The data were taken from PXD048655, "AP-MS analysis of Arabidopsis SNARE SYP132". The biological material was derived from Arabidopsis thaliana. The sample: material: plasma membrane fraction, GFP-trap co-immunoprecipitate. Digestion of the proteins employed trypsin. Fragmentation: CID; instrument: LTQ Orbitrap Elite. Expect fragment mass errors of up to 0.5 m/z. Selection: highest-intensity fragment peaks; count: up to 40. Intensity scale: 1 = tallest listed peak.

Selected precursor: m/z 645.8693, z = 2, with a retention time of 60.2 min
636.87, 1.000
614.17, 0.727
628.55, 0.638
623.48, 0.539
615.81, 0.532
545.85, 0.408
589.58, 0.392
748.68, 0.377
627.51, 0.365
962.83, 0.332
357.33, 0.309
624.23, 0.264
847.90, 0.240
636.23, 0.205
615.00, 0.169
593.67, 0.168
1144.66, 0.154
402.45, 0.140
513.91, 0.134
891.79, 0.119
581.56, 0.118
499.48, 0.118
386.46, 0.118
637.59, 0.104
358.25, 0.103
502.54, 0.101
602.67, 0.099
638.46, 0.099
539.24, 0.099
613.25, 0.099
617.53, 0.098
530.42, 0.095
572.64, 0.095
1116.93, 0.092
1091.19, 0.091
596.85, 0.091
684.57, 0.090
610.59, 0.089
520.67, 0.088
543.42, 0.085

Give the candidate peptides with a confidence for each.
ISKDVVEM(ox)LLK (confidence 99%)

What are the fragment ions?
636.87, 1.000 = parent-H2O^2+
614.17, 0.727 = ?
628.55, 0.638 = ?
623.48, 0.539 = ?
615.81, 0.532 = ?
545.85, 0.408 = y9^2+
589.58, 0.392 = y10^2+
748.68, 0.377 = y6
627.51, 0.365 = ?
962.83, 0.332 = y8
357.33, 0.309 = ?
624.23, 0.264 = ?
847.90, 0.240 = y7
636.23, 0.205 = ?
615.00, 0.169 = ?
593.67, 0.168 = ?
1144.66, 0.154 = b10
402.45, 0.140 = ?
513.91, 0.134 = ?
891.79, 0.119 = ?
581.56, 0.118 = ?
499.48, 0.118 = ?
386.46, 0.118 = b7^2+
637.59, 0.104 = ?
358.25, 0.103 = ?
502.54, 0.101 = y4-H2O
602.67, 0.099 = ?
638.46, 0.099 = ?
539.24, 0.099 = ?
613.25, 0.099 = ?
617.53, 0.098 = ?
530.42, 0.095 = ?
572.64, 0.095 = ?
1116.93, 0.092 = ?
1091.19, 0.091 = ?
596.85, 0.091 = ?
684.57, 0.090 = ?
610.59, 0.089 = ?
520.67, 0.088 = y4
543.42, 0.085 = b5